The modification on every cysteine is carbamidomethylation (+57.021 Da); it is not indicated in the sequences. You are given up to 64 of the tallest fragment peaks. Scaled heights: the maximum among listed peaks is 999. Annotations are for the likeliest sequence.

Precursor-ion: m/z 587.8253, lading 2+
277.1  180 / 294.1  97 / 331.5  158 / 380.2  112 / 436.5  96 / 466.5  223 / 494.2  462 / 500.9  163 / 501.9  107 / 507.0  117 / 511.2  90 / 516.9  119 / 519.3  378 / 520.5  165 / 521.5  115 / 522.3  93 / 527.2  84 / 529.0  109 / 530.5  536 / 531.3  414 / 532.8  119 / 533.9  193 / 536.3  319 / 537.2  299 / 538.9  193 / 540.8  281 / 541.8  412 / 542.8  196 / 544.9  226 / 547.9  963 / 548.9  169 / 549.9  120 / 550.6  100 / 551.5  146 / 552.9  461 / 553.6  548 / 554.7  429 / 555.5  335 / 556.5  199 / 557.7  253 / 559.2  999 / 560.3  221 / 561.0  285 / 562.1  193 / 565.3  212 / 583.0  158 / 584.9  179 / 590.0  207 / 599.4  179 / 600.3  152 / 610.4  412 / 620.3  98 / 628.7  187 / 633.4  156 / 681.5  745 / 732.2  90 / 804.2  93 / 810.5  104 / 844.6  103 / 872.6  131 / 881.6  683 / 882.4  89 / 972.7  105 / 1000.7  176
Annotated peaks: 277.1 = b2-NH3 | 294.1 = b2 | 494.2 = b4 | 519.3 = y9^2+ | 565.3 = b5 | 610.4 = y5 | 681.5 = y6 | 810.5 = y7 | 872.6 = b8 | 881.6 = y8 | 882.4 = y8 M+1 | 1000.7 = b9
First choice: HRAEAPPLQR, probability 99%
Modifications: none | Precursor error: -0.5 ppm | Share of listed intensity explained: 23% | Backbone bonds with an ion: 7 of 9 | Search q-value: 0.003

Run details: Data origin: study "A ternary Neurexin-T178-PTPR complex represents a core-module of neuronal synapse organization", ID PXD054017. The study's record names Mus musculus and Rattus norvegicus. The sample: material: brain membrane fraction; treatment: affinity purification with anti-TAFA1; method: Orbitrap Elite, CID top10. Digestion: trypsin. Tandem mass spectra were obtained by CID. Low-resolution MS/MS; allow 0.5 m/z on fragment masses.